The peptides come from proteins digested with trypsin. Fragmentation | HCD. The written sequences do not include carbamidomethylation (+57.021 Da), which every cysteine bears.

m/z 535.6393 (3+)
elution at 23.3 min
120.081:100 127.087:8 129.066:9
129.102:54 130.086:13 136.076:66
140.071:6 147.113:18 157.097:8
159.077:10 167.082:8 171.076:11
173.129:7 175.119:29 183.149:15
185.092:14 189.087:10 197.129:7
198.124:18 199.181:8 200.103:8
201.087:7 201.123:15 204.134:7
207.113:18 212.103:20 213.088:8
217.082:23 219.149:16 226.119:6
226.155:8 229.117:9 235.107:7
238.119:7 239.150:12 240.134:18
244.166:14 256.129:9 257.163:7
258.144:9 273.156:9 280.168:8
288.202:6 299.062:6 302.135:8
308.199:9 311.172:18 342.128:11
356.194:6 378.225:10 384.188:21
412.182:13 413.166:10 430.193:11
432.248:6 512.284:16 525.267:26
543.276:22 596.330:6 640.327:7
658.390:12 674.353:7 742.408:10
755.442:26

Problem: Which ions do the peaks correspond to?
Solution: 129.102 [y1-18], 755.442 [y7], 525.267 [b5-18], 543.276 [b5], 384.188 [int PSAQ], 212.103 [b2-18], 147.113 [y1], 512.284 [int PSAQK], 244.166 [y2], 130.086 [y1-17], 412.182 [b4-18], 658.390 [y6], 430.193 [b4], 342.128 [b3-17], 413.166 [b4-17], 378.225 [y7^2+], 256.129 [int PSA], 308.199 [int LPP], 213.088 [b2-17], 226.155 [y2-18], 302.135 [int TEA], 238.119 [int PSA-18], 640.327 [b6]

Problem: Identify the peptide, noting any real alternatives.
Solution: QTEALPPIPSAQKPK (near certain, 99%)